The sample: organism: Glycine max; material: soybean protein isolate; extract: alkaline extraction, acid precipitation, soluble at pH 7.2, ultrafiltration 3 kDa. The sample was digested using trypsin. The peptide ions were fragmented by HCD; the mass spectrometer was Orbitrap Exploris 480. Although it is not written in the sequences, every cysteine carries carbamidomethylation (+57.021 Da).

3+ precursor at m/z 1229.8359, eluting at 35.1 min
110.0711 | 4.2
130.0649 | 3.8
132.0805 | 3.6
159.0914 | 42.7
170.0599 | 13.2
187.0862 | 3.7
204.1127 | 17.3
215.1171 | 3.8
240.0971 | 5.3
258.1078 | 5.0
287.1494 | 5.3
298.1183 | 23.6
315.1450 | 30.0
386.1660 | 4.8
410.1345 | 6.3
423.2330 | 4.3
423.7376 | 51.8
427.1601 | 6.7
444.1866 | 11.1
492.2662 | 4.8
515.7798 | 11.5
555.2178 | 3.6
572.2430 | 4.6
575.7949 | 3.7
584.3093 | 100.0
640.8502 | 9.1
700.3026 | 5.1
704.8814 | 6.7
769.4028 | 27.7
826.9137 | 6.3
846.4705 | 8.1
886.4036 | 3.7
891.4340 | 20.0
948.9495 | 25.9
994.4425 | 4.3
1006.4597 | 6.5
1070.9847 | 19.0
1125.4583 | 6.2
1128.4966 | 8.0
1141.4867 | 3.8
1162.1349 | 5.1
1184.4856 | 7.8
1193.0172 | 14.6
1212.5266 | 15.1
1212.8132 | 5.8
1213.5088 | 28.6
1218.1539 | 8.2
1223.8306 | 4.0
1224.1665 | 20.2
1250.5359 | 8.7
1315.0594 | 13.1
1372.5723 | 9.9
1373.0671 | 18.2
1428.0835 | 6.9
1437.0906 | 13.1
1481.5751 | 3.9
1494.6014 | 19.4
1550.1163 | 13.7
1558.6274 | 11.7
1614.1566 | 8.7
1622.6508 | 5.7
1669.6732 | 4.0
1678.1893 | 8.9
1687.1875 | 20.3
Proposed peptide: WQEQQDEDEDEDEDDEDEQIPSHPPRRPSH
Probability correct: 99%
Mods: none; Elemental formula: C150H215N45O65; Calculated monoisotopic mass: 3686.4902 Da; Mass error: -1.2 ppm; Matched intensity: 80%; Backbone bonds with an ion: 21 of 29; Measured neutral mass: 3686.486 Da; Termini: one end was not made by the enzyme; Order taken from the database: W1-Q2, P21-S22, P24-H30
Labelled peaks: 584.3093 [y10 2+], 423.7376 [y7 2+], 159.0914 [Imm-W], 315.1450 [b2], 769.4028 [y13 2+], 948.9495 [y16 2+], 298.1183 [b2-NH3], 1687.1875 [y28 2+], 1224.1665 [parent-NH3 3+], 891.4340 [y15 2+], 1494.6014 [y25 2+], 1070.9847 [y18 2+], 1373.0671 [y23 2+ isotope], 1193.0172 [y20 2+], 1550.1163 [y26-NH3 2+], 1315.0594 [y22 2+], 1437.0906 [y24 2+], 1558.6274 [y26 2+], 444.1866 [b3], 1372.5723 [y23 2+], 640.8502 [y11 2+], 1678.1893 [y28-H2O 2+], 1614.1566 [y27-NH3 2+], 1250.5359 [y21 2+], 846.4705 [y7], 1128.4966 [y19 2+], 1428.0835 [y24-H2O 2+], 427.1601 [b3-NH3], 704.8814 [y12 2+], 1006.4597 [y17 2+], 826.9137 [y14 2+], 1622.6508 [y27 2+], 240.0971 [internal-QE-H2O], 287.1494 [a2], 700.3026 [b5], 258.1078 [internal-QE], 386.1660 [internal-QEQ], 492.2662 [y8 2+], 572.2430 [b4], 110.0711 [Imm-H], 1223.8306 [parent-H2O 3+], 575.7949 [y10-NH3 2+], 555.2178 [b4-NH3]